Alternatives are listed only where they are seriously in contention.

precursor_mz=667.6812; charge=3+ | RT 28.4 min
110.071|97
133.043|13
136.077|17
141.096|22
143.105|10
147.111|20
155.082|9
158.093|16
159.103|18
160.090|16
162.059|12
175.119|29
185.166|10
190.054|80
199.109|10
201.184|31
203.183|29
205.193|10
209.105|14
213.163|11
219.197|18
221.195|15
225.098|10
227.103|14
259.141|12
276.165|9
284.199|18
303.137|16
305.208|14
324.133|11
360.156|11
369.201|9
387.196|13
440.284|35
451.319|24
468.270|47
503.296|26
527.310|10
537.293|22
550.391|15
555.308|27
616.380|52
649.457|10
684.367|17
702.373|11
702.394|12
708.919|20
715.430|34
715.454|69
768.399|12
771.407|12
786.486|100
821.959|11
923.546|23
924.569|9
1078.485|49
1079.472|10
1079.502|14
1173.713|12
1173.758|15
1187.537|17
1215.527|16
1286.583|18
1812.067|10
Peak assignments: 175.119 = y1 | 276.165 = y2 | 503.296 = y4 | 616.380 = y5 | 715.454 = y6 | 786.486 = y7 | 923.546 = y8 | 468.270 = b1 | 555.308 = b2 | 702.373 = b3 | 1078.485 = b6 | 1215.527 = b7 | 1286.583 = b8 | 158.093 = y1-NH3 | 259.141 = y2-NH3 | 387.196 = y3-NH3 | 537.293 = b2-H2O | 684.367 = b3-H2O | 440.284 = a1 | 527.310 = a2 | 185.166 = internal VL-CO | 209.105 = internal HA | 213.163 = internal VL | 284.199 = internal AVL | 324.133 = internal DHA | 110.071 = H immonium | 133.043 = C(cam) immonium | 136.077 = Y immonium
Interpretation: [+304.2054]-YSFC[+57.0215]TDHAVLVQTR
Match probability: 99%
Error: +6.3 ppm; Cleavages seen: 10 of 13; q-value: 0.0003; Protein match: Fibronectin (Fn1, P11276); Residues: 398-411; Neutral mass: 2000.022 Da

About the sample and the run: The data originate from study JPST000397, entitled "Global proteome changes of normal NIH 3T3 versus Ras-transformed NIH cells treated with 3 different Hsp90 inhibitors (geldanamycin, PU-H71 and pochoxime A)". The biological source of the sample is Mus musculus. Recorded for this sample: material: cultured fibroblast cells; time: 24 h treatment; medium: DMEM with 10% fetal bovine serum; mixed in run: normal NIH-3T3 and Ras-transformed NIH-3T3 cells treated with vehicle (DMSO), geldanamycin, PU-H71 or pochoxime A. Peptides were produced with trypsin as the protease. The instrument used was TripleTOF 5600.